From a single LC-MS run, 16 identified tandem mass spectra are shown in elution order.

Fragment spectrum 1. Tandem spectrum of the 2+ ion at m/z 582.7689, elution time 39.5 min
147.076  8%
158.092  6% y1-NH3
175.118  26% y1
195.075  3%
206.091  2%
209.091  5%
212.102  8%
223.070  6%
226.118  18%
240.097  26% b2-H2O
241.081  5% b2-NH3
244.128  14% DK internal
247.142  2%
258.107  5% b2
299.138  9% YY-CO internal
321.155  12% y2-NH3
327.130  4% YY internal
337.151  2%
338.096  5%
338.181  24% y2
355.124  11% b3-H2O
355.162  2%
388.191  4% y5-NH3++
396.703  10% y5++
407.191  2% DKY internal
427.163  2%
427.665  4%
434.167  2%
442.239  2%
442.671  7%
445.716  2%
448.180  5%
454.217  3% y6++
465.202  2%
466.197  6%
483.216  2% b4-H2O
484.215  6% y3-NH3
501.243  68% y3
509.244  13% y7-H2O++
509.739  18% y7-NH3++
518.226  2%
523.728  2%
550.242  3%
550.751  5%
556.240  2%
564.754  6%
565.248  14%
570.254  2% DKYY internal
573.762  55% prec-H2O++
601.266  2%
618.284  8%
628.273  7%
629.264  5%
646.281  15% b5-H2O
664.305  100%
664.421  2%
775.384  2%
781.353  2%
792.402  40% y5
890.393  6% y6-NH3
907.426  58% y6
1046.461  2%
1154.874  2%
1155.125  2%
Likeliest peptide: EQDKYYYR [0.99]
Molecular formula: C53H73N13O17
Theoretical neutral mass: 1163.5247 Da
Species: Rattus norvegicus
Stretches of unproven order: E1-Q2, K4-Y5

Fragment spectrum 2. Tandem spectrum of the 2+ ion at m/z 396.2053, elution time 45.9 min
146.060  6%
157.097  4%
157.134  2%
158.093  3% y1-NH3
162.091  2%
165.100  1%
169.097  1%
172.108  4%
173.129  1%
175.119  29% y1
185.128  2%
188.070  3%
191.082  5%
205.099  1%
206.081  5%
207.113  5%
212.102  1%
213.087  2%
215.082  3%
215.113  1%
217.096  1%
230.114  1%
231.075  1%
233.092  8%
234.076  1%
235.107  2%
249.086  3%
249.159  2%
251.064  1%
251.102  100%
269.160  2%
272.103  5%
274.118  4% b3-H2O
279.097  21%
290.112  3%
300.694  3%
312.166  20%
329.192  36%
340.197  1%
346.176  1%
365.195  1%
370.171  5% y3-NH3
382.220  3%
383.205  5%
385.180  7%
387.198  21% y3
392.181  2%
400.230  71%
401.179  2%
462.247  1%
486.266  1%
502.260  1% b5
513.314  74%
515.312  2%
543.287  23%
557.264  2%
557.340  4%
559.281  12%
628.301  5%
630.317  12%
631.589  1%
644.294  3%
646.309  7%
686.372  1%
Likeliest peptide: YGALPDR [0.85] / another sequence or form [0.15]
Molecular formula: C35H54N10O11
Theoretical neutral mass: 790.3974 Da
Species: Rattus norvegicus
Stretches of unproven order: Y1-L4

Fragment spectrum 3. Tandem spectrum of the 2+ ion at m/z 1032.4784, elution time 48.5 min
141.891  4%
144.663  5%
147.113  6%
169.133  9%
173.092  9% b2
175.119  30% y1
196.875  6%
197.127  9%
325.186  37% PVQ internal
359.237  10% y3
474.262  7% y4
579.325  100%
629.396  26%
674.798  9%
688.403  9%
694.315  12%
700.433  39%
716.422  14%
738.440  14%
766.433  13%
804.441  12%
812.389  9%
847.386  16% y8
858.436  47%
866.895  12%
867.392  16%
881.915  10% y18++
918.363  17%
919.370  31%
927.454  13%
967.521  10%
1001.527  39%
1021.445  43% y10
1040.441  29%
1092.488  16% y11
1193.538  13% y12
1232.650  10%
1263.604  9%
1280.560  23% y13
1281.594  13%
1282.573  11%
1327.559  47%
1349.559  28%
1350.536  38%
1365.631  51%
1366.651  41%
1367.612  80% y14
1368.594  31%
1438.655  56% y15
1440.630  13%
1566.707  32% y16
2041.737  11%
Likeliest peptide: TAEPVQASSTASSGNSDDAIR [0.99]
Molecular formula: C81H134N26O37
Theoretical neutral mass: 2062.9403 Da
Stretches of unproven order: T1-A2, P4-V5, G14-D17, A19-I20

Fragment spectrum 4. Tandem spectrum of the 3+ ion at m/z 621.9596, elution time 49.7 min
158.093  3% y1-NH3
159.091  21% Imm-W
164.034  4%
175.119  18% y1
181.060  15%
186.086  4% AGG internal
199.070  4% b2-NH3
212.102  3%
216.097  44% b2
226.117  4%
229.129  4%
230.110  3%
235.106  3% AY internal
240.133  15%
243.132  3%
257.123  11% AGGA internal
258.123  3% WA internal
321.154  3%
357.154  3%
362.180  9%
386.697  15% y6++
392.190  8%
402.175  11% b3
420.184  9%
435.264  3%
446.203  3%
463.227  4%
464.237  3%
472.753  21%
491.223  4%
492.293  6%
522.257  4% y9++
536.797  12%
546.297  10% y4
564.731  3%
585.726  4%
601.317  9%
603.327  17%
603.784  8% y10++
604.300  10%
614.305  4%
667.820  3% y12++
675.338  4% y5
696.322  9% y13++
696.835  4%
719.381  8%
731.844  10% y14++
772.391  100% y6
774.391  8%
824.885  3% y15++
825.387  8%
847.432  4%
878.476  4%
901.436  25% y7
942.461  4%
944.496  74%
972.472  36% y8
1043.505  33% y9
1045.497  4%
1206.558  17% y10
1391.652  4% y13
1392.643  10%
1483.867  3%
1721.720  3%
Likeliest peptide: SQWAGGAYAAEPEENKR [0.99]
Molecular formula: C80H118N24O28
Theoretical neutral mass: 1862.8547 Da
Species: Rattus norvegicus
Stretches of unproven order: S1-Q2, G6-A7, E14-K16

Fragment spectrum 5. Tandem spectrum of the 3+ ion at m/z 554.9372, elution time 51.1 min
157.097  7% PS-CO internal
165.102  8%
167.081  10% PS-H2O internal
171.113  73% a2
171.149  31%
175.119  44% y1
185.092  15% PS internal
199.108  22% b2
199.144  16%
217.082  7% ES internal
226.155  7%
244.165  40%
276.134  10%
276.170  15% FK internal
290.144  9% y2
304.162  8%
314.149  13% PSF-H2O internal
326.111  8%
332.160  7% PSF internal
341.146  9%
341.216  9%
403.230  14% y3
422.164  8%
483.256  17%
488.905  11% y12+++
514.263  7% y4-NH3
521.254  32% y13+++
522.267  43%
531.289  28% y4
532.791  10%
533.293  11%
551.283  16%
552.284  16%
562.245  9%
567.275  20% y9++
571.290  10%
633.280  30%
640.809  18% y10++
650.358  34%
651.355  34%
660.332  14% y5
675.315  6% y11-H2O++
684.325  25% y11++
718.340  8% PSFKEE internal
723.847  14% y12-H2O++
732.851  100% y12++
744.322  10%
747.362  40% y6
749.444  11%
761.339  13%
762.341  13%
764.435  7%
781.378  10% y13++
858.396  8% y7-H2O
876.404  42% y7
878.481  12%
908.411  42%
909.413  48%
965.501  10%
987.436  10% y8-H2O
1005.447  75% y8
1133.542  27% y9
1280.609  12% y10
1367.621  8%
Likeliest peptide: TPPSFKEESEQIDR [0.99]
Molecular formula: C71H111N19O27
Theoretical neutral mass: 1661.7897 Da
Species: Rattus norvegicus
Stretches of unproven order: none

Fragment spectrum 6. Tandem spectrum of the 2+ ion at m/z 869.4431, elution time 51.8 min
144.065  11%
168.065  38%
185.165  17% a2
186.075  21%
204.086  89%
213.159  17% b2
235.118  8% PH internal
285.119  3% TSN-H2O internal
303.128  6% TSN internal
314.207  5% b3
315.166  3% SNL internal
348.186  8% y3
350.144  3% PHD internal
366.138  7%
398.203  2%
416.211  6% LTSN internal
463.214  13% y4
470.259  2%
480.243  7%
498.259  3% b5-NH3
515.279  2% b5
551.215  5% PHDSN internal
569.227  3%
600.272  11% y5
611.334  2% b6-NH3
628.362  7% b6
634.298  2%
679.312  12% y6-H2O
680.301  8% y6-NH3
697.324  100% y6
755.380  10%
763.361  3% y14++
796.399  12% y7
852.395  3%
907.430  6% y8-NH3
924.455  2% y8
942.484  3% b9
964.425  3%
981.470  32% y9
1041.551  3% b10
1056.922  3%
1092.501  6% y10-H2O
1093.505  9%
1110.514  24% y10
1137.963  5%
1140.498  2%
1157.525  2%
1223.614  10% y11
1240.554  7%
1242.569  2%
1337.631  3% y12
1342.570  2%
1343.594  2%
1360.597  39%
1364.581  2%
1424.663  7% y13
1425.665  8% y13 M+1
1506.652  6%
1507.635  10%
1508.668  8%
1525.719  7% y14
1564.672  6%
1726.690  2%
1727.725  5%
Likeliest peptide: VLTSNLEGQVPHDSNK [0.99]
Molecular formula: C73H120N22O27
Theoretical neutral mass: 1736.8693 Da
Species: Rattus norvegicus
Stretches of unproven order: V1-L2, S14-K16

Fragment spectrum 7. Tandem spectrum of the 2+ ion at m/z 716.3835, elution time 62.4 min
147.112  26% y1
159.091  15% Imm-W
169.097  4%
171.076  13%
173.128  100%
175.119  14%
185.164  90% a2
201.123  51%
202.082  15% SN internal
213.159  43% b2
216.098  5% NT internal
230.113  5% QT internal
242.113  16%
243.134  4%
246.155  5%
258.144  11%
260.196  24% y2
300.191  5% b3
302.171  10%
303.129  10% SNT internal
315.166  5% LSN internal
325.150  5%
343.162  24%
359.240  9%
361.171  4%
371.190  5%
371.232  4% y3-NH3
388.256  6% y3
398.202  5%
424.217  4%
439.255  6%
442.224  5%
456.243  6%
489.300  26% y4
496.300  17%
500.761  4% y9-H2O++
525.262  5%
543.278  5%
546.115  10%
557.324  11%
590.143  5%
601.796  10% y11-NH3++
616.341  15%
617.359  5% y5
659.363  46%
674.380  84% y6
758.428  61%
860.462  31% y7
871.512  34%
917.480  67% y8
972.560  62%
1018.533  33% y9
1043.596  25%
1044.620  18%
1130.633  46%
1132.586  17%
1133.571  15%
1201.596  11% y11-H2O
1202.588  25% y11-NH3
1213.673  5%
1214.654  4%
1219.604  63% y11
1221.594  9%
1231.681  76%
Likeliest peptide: VLSNTGWGQTQIK [0.99]
Molecular formula: C63H102N18O20
Theoretical neutral mass: 1430.7518 Da
Stretches of unproven order: V1-L2
Apparently also in the isolation window: TVTSATIVYHLAR/2 at m/z 716.41, with 175.119 (y1), 201.123 (b2), 246.155 (y2), 302.171 (b3), 359.240 (y3), 496.300 (y4), 659.363 (y5), 758.428 (y6), 871.512 (y7), 972.560 (y8), 1043.596 (y9), 1130.633 (y10), 1231.681 (y11)

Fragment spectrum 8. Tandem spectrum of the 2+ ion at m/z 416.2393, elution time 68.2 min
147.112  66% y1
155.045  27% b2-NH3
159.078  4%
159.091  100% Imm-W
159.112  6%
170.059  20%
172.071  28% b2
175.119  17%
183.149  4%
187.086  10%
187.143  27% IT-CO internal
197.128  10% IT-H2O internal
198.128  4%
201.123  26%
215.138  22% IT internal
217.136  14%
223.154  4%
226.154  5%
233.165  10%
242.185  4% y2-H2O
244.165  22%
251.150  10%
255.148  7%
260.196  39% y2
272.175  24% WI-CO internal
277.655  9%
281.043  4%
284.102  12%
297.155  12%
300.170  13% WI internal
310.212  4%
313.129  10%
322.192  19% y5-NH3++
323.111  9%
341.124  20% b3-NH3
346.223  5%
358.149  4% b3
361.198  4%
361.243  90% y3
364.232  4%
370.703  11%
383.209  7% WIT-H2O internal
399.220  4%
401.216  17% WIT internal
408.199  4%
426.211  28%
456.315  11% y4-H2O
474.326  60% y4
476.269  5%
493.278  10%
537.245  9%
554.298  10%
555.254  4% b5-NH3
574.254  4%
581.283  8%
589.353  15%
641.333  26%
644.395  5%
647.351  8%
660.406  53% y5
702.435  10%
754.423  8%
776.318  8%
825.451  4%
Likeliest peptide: GNWITLK [0.98]
Molecular formula: C39H62N10O10
Theoretical neutral mass: 830.4650 Da
Species: Rattus norvegicus
Stretches of unproven order: G1-N2

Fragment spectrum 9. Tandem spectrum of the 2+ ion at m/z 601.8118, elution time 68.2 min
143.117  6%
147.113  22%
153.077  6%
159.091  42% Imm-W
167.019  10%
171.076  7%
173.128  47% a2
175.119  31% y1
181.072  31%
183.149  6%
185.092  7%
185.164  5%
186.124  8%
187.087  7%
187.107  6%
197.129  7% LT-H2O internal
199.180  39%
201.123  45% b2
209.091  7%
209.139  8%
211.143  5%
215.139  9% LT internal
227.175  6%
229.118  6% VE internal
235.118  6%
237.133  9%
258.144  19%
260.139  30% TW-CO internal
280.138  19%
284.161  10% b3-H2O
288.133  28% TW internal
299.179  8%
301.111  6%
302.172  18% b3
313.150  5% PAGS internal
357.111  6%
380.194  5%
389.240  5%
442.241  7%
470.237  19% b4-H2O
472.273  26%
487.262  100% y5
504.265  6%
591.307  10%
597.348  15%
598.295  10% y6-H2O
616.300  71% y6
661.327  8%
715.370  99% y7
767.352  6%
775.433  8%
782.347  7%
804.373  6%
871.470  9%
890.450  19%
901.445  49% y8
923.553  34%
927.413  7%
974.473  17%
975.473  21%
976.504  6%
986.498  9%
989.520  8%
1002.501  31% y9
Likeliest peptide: SLTWVEPAGSR [0.99]
Molecular formula: C53H83N15O17
Theoretical neutral mass: 1201.6091 Da
Species: Rattus norvegicus
Stretches of unproven order: S1-L2, P7-S10

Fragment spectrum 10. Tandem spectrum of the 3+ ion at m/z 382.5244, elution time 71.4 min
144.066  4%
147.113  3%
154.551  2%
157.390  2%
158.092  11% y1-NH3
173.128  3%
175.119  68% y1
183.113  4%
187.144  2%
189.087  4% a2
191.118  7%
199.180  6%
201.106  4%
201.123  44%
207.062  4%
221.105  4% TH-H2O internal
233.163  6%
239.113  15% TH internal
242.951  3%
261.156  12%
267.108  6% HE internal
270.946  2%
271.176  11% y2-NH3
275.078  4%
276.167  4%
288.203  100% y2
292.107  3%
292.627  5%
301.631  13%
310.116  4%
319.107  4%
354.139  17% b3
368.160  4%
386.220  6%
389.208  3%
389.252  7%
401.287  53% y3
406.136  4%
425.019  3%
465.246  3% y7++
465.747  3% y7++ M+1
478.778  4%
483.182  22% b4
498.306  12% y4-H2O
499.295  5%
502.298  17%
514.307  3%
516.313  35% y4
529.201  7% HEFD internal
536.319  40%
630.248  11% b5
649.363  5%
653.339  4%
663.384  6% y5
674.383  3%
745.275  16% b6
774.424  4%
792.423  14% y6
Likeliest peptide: DTHEFDLLR [0.99]
Molecular formula: C50H76N14O17
Theoretical neutral mass: 1144.5513 Da
Species: Rattus norvegicus
Stretches of unproven order: D1-T2

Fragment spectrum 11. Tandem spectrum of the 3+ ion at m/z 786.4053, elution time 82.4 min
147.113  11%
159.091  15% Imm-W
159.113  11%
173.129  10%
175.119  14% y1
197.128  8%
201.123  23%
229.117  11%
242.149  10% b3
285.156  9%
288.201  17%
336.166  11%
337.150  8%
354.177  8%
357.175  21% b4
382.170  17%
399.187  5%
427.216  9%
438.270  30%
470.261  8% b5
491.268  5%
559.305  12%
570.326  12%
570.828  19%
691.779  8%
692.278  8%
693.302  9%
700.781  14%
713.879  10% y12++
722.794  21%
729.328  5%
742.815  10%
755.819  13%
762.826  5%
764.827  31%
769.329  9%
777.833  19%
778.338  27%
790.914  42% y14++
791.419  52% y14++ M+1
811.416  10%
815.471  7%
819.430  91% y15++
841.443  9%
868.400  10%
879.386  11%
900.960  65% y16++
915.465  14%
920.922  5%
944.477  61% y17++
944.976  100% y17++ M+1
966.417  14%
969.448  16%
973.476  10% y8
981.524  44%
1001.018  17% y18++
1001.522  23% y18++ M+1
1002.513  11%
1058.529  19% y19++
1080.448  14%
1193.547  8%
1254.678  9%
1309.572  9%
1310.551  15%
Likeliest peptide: GALDLSYGPGPSLRPQNVSSWR [0.90]
Molecular formula: C104H161N31O32
Theoretical neutral mass: 2356.1924 Da
Species: Rattus norvegicus
Stretches of unproven order: G1-L3, P9-G10, P11-R14, P15-W21

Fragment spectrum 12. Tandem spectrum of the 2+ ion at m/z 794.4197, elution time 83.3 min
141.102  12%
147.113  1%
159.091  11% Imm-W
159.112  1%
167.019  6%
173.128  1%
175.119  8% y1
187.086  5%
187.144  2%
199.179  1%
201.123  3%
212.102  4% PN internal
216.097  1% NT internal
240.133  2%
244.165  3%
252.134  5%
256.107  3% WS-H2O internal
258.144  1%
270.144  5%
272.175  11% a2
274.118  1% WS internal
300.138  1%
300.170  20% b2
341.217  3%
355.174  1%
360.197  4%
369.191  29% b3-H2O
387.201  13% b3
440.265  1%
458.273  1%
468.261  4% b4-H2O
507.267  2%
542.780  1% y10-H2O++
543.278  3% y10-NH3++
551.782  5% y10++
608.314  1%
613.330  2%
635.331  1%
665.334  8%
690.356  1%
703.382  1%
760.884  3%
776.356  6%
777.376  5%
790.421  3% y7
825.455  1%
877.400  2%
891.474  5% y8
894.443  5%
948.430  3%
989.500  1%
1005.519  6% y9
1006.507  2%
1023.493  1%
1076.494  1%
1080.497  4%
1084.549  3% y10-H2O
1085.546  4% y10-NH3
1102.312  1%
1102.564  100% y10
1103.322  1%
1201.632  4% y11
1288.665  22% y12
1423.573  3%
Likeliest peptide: IWSVPNTSCVQVVR [0.99]
Molecular formula: C70H114N20O20S
Theoretical neutral mass: 1586.8239 Da
Species: Rattus norvegicus
Stretches of unproven order: I1-W2, S8-V13

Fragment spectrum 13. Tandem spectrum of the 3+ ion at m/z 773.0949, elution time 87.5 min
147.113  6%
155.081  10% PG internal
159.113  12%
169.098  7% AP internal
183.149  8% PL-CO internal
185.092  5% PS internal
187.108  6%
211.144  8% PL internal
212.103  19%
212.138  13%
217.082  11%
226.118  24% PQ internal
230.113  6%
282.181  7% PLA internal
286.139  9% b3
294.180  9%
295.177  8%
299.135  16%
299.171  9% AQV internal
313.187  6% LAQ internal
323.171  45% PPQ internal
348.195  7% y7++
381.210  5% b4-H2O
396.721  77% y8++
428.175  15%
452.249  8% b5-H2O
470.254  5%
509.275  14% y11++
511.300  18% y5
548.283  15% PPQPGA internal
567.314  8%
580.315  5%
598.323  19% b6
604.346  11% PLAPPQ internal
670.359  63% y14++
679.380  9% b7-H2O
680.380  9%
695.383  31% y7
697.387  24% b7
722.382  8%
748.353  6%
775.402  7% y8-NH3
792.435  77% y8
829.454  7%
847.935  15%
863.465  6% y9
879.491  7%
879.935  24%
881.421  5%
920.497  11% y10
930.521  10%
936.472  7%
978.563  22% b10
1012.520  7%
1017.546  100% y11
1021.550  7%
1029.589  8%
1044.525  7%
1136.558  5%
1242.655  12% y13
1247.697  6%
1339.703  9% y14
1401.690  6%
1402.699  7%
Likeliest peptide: EGVLAQVPLAPPQPGAPPSPAPAR [0.99]
Molecular formula: C105H169N29O30
Theoretical neutral mass: 2316.2590 Da
Stretches of unproven order: E1-V3, L4-Q6, P8-A10, P12-Q13, P18-S19, P20-R24

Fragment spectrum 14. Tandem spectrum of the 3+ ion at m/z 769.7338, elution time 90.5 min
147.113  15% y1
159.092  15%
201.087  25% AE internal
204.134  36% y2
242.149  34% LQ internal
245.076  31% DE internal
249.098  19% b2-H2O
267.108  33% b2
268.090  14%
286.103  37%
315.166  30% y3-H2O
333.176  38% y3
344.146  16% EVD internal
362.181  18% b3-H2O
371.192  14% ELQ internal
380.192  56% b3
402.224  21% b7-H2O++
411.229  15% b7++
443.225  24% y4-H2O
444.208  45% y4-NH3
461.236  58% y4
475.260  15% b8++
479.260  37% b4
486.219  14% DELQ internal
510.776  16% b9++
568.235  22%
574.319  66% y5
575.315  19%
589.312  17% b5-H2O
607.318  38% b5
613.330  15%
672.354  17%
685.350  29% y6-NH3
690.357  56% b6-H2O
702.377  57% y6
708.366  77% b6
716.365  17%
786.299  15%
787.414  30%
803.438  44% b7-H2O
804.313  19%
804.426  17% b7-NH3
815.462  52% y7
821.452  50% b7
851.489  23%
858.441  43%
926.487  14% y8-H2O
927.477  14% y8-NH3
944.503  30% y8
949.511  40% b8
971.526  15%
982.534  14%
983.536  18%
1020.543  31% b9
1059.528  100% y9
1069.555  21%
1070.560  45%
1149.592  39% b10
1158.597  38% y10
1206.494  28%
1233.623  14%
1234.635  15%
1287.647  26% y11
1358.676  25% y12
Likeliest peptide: EHLVQTLQAEVDELQIQEGK [0.99]
Molecular formula: C99H163N27O36
Theoretical neutral mass: 2306.1754 Da
Species: Rattus norvegicus
Stretches of unproven order: E1-H2

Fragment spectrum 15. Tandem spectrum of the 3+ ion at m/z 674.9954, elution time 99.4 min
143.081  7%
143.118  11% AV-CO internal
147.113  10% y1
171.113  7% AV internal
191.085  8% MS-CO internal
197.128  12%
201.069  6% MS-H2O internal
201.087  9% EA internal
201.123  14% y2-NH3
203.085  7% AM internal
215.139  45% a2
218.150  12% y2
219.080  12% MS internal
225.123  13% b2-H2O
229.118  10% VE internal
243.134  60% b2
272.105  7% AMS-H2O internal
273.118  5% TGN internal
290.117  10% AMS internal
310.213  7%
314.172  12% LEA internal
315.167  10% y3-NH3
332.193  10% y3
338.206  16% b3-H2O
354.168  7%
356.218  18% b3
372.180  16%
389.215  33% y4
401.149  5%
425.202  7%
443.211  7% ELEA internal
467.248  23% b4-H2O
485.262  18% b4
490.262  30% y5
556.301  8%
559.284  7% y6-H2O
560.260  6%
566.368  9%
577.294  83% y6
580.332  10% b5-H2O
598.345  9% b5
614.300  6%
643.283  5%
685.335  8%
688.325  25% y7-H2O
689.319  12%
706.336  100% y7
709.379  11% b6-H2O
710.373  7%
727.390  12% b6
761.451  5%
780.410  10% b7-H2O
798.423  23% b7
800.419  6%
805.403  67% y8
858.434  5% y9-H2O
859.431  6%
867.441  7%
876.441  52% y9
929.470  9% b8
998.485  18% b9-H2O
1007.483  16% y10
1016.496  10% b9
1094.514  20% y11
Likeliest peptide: ELLELEAMSMAVESTGNAK [0.99]
Molecular formula: C84H143N21O32S2
Theoretical neutral mass: 2021.9649 Da
Species: Rattus norvegicus
Stretches of unproven order: E1-L2

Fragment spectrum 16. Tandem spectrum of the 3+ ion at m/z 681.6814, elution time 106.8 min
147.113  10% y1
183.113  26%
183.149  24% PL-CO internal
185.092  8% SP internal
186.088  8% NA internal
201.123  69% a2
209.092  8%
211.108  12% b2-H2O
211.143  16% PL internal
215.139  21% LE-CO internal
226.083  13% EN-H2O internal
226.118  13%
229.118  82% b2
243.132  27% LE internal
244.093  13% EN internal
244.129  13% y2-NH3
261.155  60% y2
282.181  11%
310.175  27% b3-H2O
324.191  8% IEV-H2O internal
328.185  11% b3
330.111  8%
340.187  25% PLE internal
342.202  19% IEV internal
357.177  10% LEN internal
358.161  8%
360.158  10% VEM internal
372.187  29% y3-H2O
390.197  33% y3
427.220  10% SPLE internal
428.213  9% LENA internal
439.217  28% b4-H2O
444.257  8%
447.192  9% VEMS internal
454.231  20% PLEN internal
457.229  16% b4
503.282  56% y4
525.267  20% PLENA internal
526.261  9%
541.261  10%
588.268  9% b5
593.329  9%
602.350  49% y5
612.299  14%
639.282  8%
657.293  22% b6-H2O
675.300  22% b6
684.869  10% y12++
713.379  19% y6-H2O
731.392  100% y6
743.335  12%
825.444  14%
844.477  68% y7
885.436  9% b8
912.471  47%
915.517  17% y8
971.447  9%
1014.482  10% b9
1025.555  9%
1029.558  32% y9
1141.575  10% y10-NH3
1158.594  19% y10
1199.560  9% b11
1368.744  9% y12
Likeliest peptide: EVVEMSPLENAIEVLENK [0.99]
Molecular formula: C88H147N21O32S
Theoretical neutral mass: 2042.0242 Da
Species: Rattus norvegicus
Stretches of unproven order: E1-V2, P7-L8

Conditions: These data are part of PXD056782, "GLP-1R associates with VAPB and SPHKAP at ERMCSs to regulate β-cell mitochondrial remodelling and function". Derived from Rattus norvegicus. Enzyme: trypsin. Instrument: Q Exactive (fragmentation by HCD).